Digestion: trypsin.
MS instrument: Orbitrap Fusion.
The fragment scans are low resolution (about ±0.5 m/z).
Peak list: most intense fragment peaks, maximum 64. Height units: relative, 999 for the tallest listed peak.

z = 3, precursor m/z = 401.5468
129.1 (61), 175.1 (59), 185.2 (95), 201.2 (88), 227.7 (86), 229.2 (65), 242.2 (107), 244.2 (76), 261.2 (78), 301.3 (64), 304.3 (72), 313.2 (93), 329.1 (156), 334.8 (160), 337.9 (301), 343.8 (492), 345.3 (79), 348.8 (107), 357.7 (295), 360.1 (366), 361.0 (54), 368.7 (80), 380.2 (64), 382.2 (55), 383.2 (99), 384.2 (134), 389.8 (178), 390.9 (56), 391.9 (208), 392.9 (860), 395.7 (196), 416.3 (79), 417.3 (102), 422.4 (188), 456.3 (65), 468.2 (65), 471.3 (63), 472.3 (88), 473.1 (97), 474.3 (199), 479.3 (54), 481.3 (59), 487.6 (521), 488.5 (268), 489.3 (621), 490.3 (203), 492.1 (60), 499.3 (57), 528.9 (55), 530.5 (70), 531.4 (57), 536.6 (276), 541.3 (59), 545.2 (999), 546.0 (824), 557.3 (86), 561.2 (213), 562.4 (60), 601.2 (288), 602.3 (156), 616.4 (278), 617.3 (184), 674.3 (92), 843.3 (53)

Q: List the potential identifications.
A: LDKDELEVNK - 99%

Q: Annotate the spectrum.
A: y9++ at 545.2; y4 at 489.3; y8++ at 487.6; y3 at 360.1; b5 at 601.2; y4 13C at 490.3; p-H2O+++ at 395.7; b7++ at 422.4; b6-H2O++ at 348.8; a2 at 201.2; y2 at 261.2; y2-NH3 at 244.2; b2 at 229.2; b5++ at 301.3; y4-H2O at 471.3; y1-H2O at 129.1; b9++ at 528.9; y3 13C at 361.0; b7 at 843.3

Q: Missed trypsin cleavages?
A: Cleavage did not occur after K3; the total is 1.

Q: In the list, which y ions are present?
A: y2, y3, y4, y8 and y9.